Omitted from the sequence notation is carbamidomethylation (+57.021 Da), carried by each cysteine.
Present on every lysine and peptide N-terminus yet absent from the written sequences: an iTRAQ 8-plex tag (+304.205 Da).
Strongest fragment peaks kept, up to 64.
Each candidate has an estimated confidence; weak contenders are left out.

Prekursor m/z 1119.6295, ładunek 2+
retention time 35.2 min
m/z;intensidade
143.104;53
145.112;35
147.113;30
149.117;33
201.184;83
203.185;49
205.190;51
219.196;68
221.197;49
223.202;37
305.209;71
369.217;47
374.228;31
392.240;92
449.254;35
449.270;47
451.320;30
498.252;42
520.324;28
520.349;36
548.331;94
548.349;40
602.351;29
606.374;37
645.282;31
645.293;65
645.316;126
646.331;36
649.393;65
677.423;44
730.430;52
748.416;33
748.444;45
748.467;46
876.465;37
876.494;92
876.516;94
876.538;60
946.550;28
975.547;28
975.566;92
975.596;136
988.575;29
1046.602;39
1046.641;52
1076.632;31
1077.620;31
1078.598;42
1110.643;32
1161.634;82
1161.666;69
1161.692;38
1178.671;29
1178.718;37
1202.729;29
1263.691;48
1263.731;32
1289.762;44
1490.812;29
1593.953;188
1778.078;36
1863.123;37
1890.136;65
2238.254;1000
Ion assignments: 645.316 y6; 1077.620 y7 +K; 1263.691 y8 +W; 1490.812 y10 +QV; 392.240 b1 +S; 449.270 b2 +G; 548.331 b3 +V; 649.393 b4 +T; 748.444 b5 +V; 876.516 b6 +Q; 975.566 b7 +V; 1161.666 b8 +W; 1593.953 b9 +K; 730.430 b5-H2O; 520.349 a3; 1110.643 precursor-H2O 2+; 2238.254 precursor; 369.217 int PSIA
Peptide matches:
#1 SGVTVQVWKPSIAEE	99%
Modifications: only the fixed ones | Molecular formula: C87[13C]14H164N24[15N]2O30 | Calculated monoisotopic mass: 2237.2517 Da | Precursor error: -3.2 ppm | Cleavages seen: 9 of 14 | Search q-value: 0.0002 | Protein's organism: Felis catus

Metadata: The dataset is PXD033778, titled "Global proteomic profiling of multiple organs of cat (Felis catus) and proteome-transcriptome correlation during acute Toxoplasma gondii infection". The sample originates from Felis catus. The proteins were cleaved with trypsin. Spectrometer: TripleTOF 5600.